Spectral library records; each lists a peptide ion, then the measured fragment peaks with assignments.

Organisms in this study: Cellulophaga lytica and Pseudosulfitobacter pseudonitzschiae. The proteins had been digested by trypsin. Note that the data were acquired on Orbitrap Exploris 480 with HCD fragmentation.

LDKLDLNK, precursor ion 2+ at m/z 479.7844
101.071;9
102.055;9
104.053;17
110.071;9
120.081;7
129.102;100 y1-H2O
130.086;24 y1-NH3
136.076;8
147.113;42 y1
155.118;7
157.133;20
175.119;15
183.113;14
200.102;7
200.139;41
201.123;14 a2
216.098;6
218.150;15
226.119;17
228.134;12
229.118;11 b2
244.129;16 y2-NH3
244.165;7
246.092;14
248.106;14
261.156;13 y2
276.101;8
289.187;7
293.170;7 b5²⁺
306.160;10
357.213;18 b3
365.727;25 y6²⁺
373.703;10
374.240;16 y3
421.195;9
423.239;29 y7²⁺
429.707;17
443.220;13
470.304;9 b4
470.728;16
488.278;6
489.269;21 y4
546.262;9
556.304;22
567.316;9 b5-H2O
585.333;54 b5
602.352;35 y5
603.347;6
618.346;9
659.350;8
667.331;6
683.327;10
684.362;41
714.374;17
730.443;34 y6
732.389;39
773.394;14
784.370;8
812.362;15
828.431;19
845.475;39 y7
846.466;8
855.454;19
858.405;8
Confidence: almost certain

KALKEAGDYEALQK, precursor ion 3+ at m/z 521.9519
101.071;15 imm(Q)
101.107;6 a1
102.055;8 imm(E)
129.102;100 y1-H2O
130.087;12 y1-NH3
136.076;31 imm(Y)
147.113;26 y1
155.118;6
157.134;6
175.120;7
183.113;7 b2-NH3
240.135;10
242.151;6 int LQ
251.102;6
257.161;10 y2-H2O
258.144;18 y2-NH3
275.172;17 y2
276.170;16
293.115;7 int YE
312.689;5 b6-NH3²⁺
313.227;10 b3
371.233;5 y3-NH3
375.241;10
388.256;15 y3
398.715;15 b8-NH3²⁺
407.225;12 b8²⁺
415.736;6
442.268;11 y4-NH3
459.293;36 y4
466.250;13
474.761;15
488.761;6 b9²⁺
505.277;6
510.274;10
513.302;5
516.275;68 precursor-NH3³⁺
544.768;9 b10-NH3²⁺
553.271;10
553.784;6
570.336;7
580.285;13 b11-NH3²⁺
588.336;34 y5
588.797;23 b11²⁺
614.318;6
626.316;22 y11²⁺
682.853;17 y12²⁺
685.349;5
698.423;5 b7
709.873;6
718.376;36 y13²⁺
751.397;25 y6
796.428;8 b8-NH3
813.445;13 b8
849.391;5 y7-NH3
866.433;10 y7
923.444;25 y8
924.460;9
976.503;6 b9
977.458;10 y9-NH3
994.484;14 y9
1105.537;8
1123.525;20 y10
1159.572;5 b11-NH3
1176.587;9 b11
Confidence: almost certain

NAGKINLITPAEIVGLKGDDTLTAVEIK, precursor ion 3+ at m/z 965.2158
107.287;18
129.102;100 y1-H2O
147.113;32 y1
158.092;15 a2
186.088;40 b2
186.124;63 int GK
228.134;13 int IN
243.109;16 b3
260.197;44 y2
267.146;13
298.140;26 int PAE
341.218;24 int INL
354.175;15 b4-NH3
371.199;38 b4
389.240;30 y3
411.225;14 int PAEI
466.280;22 b5-H2O
467.266;15 b5-NH3
484.289;82 b5
488.306;14 y4
521.280;18
521.786;19
559.346;14 y5
598.331;25 b6
611.843;30 b12²⁺
645.355;28 y12²⁺
668.382;17 b13²⁺
694.395;13 b7-NH3
711.417;42 b7
730.402;17 y14²⁺
773.444;14
824.504;44 b8
836.485;16 y16²⁺
874.520;19 y8
884.839;15
903.522;25 y26³⁺
925.548;53 b9
953.539;17
959.538;62 precursor-NH3³⁺
960.529;14
985.047;69 y19²⁺
1013.556;14
1035.575;84 y20²⁺
1041.558;20
1042.568;20
1092.121;72 y21²⁺
1103.594;14
1104.591;15 y10
1148.659;27 y22²⁺
1160.645;15
1161.601;96 y11
1203.657;14 b24²⁺
1204.598;15
1205.675;95 y23²⁺
1207.168;15
1222.682;21 b12
1225.661;15
1262.222;65 y24²⁺
1263.701;14
1289.692;33 y12
1317.688;17
1318.221;24
1459.808;39 y14
1558.870;13 y15
Confidence: almost certain

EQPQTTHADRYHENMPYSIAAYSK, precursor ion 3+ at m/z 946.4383
102.055;6 a1
129.066;14
129.102;5 y1-H2O
136.075;9 imm(Y)
147.076;9
147.113;5 y1
223.071;4
226.119;9
234.145;13 y2
240.098;15 b2-H2O
241.079;5 b2-NH3
258.109;14 b2
327.168;5 a3
397.209;11 y3
468.245;7 y4
539.281;7 y5
725.827;6
791.351;6
791.848;7
845.875;4 b14-NH3²⁺
849.397;4
854.385;3 b14²⁺
855.068;9
860.758;15
861.072;100
898.086;9
911.401;4
915.939;6
920.402;8
934.758;4
935.092;15
935.745;4
938.466;4
940.769;44 precursor-NH3³⁺
956.413;4
999.518;14 y9
1008.471;4 y17²⁺
1008.967;7 y17²⁺ 13C
1057.481;6
1077.006;4 y18²⁺
1077.496;12
1084.476;4 b18-H2O²⁺
1084.969;6 b18-NH3²⁺
1085.450;4
1093.009;10
1093.969;6
1127.530;5 y19²⁺
1128.020;12
1128.506;6
1141.529;4
1174.530;4
1177.035;4 b20-NH3²⁺
1178.047;4 y20²⁺
1178.543;16
1179.532;4
1186.034;6
1204.540;11
1212.549;4 b21-NH3²⁺
1221.562;10
1242.582;4
1282.101;6 y22-NH3²⁺
1290.608;12 y22²⁺
1291.105;62
1303.098;4
Confidence: almost certain

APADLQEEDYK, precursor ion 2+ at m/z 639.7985
101.072;4 imm(Q)
110.072;8
120.081;6
129.102;32 y1-H2O
130.087;8 y1-NH3
136.076;9 imm(Y)
139.087;7
141.102;44 a2
147.113;23 y1
166.062;4
167.082;7
169.097;42 b2
216.099;4
232.142;4
240.134;12 b3
251.151;6
284.124;18 int PAD
310.176;60 y2
312.157;11
330.168;7
355.161;18 b4
369.213;4
397.211;10 int PADL
411.222;4
421.224;5
425.205;10 y3
428.288;28
440.256;6
449.211;11
458.223;6
468.246;6 b5
487.755;4
495.270;6
554.253;8
595.277;7 y10-H2O²⁺
595.772;8
596.292;7
601.961;5
604.278;100 y10²⁺
604.906;4
612.821;9
617.290;4
621.328;15
630.804;9
631.280;4 precursor-NH3²⁺
683.290;17 y5
707.426;4
725.352;6 b7
760.343;26
793.338;4 y6-H2O
794.331;10
811.350;23 y6
820.511;5
848.417;4
866.440;7
897.420;7
898.377;16
907.435;6
924.432;27 y7
969.415;13 b9
977.482;4
1039.459;44 y8
1110.497;71 y9
1207.562;7
Confidence: almost certain